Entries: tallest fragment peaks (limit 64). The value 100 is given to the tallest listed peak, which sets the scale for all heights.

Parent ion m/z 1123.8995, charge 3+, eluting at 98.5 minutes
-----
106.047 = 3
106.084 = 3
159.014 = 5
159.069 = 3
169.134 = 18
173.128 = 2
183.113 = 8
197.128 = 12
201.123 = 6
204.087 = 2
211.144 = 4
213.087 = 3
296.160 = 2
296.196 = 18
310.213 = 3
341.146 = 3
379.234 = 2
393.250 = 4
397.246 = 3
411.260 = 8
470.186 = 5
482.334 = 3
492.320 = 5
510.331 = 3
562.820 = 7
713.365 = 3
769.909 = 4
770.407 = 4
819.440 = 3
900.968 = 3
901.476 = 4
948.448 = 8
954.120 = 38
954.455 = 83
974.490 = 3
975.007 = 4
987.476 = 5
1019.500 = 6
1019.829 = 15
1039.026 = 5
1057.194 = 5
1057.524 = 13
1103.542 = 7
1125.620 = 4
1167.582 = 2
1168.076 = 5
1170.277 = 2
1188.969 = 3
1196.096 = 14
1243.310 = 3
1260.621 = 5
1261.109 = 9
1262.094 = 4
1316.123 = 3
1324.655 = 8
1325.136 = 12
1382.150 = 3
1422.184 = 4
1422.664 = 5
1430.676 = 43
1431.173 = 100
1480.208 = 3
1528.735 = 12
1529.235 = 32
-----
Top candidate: VTLPVPDQEGQEEFYVLGEDARAQPQNLAR
Confidence: confident, 99%
Next best: none close
Mods: none | Precursor mass error: +3.8 ppm | Cleavages seen: 17 of 29 | Protein match: UBX domain-containing protein 6 (Ubxn6, Q99PL6) | Residues: 226-255 | Organism: Mus musculus | Neutral mass: 3368.677 Da | Stretches of unproven order: V1-T2, G18-D20, A21-R30
Peak annotations: 562.820 is y10++; 713.365 is y13++; 769.909 is y14++; 819.440 is y15++; 900.968 is y16++; 974.490 is y17++; 1039.026 is y18++; 1103.542 is y19++; 1167.582 is y20++; 1196.096 is y21++; 1260.621 is y22++; 1324.655 is y23++; 1382.150 is y24++; 1430.676 is y25++; 1480.208 is y26++; 1528.735 is y27++; 1057.194 is y28+++; 201.123 is b2; 411.260 is b4; 510.331 is b5; 1422.664 is b13; 1316.123 is y23-NH3++; 1422.184 is y25-NH3++; 183.113 is b2-H2O; 296.196 is b3-H2O; 393.250 is b4-H2O; 492.320 is b5-H2O; 1019.500 is b10-NH3; 173.128 is a2; 482.334 is a5; 310.213 is internal LPV; 341.146 is internal PDQ; 470.186 is internal PDQE; 770.407 is y14++ isotope; 901.476 is y16++ isotope; 1057.524 is y28+++ isotope; 1168.076 is y20++ isotope; 1431.173 is y25++ isotope; 1529.235 is y27++ isotope

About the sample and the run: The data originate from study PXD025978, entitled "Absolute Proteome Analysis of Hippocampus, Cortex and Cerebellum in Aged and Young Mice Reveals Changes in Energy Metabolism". The biological source of the sample is Mus musculus. The sample: strain: C57BL/10J; extract: SDS lysate, MED FASP LysC and trypsin digest. The digestion used trypsin. Tandem mass spectra were obtained on Q Exactive HF by means of HCD fragmentation.